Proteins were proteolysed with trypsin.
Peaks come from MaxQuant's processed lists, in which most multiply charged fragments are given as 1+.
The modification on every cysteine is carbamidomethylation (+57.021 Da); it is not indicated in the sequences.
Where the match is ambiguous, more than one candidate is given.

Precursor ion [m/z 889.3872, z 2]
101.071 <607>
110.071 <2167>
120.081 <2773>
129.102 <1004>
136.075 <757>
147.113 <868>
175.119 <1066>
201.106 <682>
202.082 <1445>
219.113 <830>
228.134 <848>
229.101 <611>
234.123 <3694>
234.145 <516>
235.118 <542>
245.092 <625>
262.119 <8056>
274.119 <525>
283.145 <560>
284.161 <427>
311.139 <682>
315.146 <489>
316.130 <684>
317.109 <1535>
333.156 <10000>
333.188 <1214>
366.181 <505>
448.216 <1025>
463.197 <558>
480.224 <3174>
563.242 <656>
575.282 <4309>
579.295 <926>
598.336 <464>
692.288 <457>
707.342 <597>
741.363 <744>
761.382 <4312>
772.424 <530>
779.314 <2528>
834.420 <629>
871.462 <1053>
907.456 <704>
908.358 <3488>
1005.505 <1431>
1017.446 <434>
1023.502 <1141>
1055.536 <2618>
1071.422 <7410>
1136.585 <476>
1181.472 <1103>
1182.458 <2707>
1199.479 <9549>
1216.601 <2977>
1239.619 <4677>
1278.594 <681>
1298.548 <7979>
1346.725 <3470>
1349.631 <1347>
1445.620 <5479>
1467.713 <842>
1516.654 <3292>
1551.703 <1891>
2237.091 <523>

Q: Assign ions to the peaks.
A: {"175.119": "y1 +R", "333.188": "y3 +AS", "448.216": "y4 +D", "563.242": "y5 +D", "692.288": "y6 +E", "779.314": "y7 +S", "908.358": "y8 +E", "1071.422": "y9 +Y", "1199.479": "y10 +Q", "1298.548": "y11 +V", "1445.620": "y12 +F", "1516.654": "y13 +A", "262.119": "b2 +NF", "333.156": "b3 +A", "480.224": "b4 +F", "579.295": "b5 +V", "1181.472": "y10-H2O", "1182.458": "y10-NH3", "245.092": "b2-NH3", "315.146": "b3-H2O", "316.130": "b3-NH3", "463.197": "b4-NH3", "234.123": "a2", "219.113": "int(FA)", "228.134": "int(VQ)", "366.181": "int(FAF)", "101.071": "immonium Q", "120.081": "immonium F", "136.075": "immonium Y"}

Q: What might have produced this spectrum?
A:
  NFAFVQYESEDDASR, 0.99